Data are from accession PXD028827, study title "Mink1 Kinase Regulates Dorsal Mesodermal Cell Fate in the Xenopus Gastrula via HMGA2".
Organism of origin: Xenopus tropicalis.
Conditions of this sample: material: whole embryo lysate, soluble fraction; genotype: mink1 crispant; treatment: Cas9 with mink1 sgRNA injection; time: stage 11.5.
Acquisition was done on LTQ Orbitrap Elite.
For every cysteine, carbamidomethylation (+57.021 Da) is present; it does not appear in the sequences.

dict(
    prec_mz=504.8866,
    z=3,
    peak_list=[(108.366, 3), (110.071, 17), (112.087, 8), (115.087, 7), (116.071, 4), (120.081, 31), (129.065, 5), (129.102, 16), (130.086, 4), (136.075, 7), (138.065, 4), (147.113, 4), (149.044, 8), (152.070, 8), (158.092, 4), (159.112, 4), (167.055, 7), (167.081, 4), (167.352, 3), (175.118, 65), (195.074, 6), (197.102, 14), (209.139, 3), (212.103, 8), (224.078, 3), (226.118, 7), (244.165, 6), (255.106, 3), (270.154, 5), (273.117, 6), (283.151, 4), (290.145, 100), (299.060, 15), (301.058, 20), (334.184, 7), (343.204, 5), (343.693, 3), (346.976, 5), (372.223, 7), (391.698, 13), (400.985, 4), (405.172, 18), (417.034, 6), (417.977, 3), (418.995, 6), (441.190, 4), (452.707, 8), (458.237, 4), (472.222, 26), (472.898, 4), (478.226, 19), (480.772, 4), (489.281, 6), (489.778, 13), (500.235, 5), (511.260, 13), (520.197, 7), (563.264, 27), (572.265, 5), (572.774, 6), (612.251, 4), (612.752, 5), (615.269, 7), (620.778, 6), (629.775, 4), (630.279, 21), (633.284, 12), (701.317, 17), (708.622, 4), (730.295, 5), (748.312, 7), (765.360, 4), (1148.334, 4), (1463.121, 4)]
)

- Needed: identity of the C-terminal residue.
  Arginine, i.e. R.

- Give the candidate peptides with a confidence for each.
  GRS(ph)IDRDLDDDR
Confidence in the match: 99%
Could also be: none

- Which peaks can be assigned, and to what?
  {"y2": 290.15, "y1": 175.12, "b10-H3PO4 2+": 563.26, "prec-H3PO4 3+": 472.22, "y3": 405.17, "b2-NH3": 197.10, "b7-H3PO4 2+": 391.70, "b5-H3PO4": 511.26, "y5": 633.28, "imm. R-NH3": 112.09, "y7 2+": 452.71, "y5-H2O": 615.27, "y4": 520.20, "b6-H3PO4 2+": 334.18, "y6": 748.31, "y2-NH3": 273.12, "b11-H3PO4 2+": 620.78, "b10 2+ isotope": 612.75, "y6-H2O": 730.30, "b3-H3PO4": 283.15, "y1-NH3": 158.09, "b10 2+": 612.25}

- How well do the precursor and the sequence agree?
  The calculated m/z equals 504.8861; accordingly, the error equals +0.9 ppm.

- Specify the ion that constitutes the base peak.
  m/z 290.145 is labelled y2, which refers to the last 2 residues (DR), charge 1+.

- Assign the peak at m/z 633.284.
  The signal at m/z 633.284 corresponds to y5, namely the last 5 residues (LDDDR), charge 1+.